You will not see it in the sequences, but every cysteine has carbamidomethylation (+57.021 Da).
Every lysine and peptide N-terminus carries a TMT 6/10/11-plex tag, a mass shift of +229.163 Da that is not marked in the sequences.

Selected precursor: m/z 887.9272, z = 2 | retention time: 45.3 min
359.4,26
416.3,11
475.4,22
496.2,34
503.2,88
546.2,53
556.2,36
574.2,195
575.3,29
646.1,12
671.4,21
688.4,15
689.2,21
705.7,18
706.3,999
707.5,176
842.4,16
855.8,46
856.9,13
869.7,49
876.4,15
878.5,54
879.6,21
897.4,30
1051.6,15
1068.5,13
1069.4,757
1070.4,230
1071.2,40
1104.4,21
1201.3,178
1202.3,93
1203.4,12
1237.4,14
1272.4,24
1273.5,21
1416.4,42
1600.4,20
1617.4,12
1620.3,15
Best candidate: EGSAPPEGDPAFSER
Certainty: very strong, 99%
Modifications: only the fixed ones | Formula: C73[13C]4H116N19[15N]O28 | Mass error: +1.5 ppm | Explained intensity: 88% | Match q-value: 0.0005 | Source protein: Capping protein inhibiting regulator of actin like (Cracdl, E9Q3M9) | Location: 420-434 | Observed mass: 1773.840 Da
Ion assignments:
* 706.3 = y6
* 1104.4 = y10
* 1201.3 = y11
* 1272.4 = y12
* 1416.4 = y14
* 359.4 = b1
* 416.3 = b2
* 503.2 = b3
* 574.2 = b4
* 671.4 = b5
* 897.4 = b7
* 1069.4 = b9
* 1237.4 = b11
* 689.2 = y6-NH3
* 556.2 = b4-H2O
* 475.4 = a3
* 546.2 = a4
* 575.3 = b4 isotope
* 707.5 = y6 isotope
* 1070.4 = b9 isotope
* 1202.3 = y11 isotope
* 1273.5 = y12 isotope

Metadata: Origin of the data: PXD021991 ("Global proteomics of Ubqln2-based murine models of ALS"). Species listed for the study: Homo sapiens and Mus musculus. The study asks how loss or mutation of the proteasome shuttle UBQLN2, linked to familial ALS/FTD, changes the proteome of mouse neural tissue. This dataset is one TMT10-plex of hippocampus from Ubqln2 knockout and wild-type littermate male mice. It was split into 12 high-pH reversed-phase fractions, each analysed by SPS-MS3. The sample: material: hippocampus; tmt channels: Ubqln2 knockout and wild type littermates mixed; method: TMT10-plex SPS-MS3, Orbitrap Fusion; fraction: 4. Enzyme used for proteolysis: trypsin. The fragmentation method was CID. Fragments were measured at unit resolution, so match them within 0.5 m/z.